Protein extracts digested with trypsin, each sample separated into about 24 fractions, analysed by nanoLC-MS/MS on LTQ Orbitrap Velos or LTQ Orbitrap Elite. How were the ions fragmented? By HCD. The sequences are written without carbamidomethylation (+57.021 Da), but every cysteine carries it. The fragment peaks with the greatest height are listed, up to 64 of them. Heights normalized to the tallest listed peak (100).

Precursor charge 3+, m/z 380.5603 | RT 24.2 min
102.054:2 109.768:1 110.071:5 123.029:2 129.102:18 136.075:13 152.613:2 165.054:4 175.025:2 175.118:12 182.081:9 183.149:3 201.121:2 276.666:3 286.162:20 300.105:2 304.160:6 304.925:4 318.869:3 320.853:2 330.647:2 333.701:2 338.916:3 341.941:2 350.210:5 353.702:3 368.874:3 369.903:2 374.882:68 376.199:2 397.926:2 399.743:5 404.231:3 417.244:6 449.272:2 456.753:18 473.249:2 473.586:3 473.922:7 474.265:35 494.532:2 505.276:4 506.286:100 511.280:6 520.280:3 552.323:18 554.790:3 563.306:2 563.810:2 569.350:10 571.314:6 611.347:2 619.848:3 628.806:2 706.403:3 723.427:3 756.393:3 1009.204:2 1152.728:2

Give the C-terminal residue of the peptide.
Arginine, R.

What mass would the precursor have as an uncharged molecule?
It comes to 1138.659 Da, via (m/z − 1.00728) × 3.

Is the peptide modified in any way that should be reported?
No modification to report.

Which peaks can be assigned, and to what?
175.118 y1, 304.160 y2, 417.244 y3, 474.265 y4, 571.314 y5, 286.162 y5(2+), 756.393 y8, 456.753 y9(2+), 506.286 y10(2+), 569.350 b6, 333.701 b7(2+), 723.427 b8, 552.323 b6-17, 276.666 b6-17(2+), 706.403 b8-17, 353.702 b8-17(2+), 374.882 parent-17(3+), 102.054 immonium E

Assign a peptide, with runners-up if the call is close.
KVRAGGPGLER
Probability: 99%

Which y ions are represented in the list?
y1, y2, y3, y4, y5, y8, y9 and y10.

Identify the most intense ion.
m/z: 506.286 | Ion: y10(2+) | Description: the last 10 residues (VRAGGPGLER), charge 2+

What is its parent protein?
Filamin-A (FLNA, P21333), residues 2240 to 2250; it is shared, with other genes numbering 1.

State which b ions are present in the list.
b6, b7 and b8.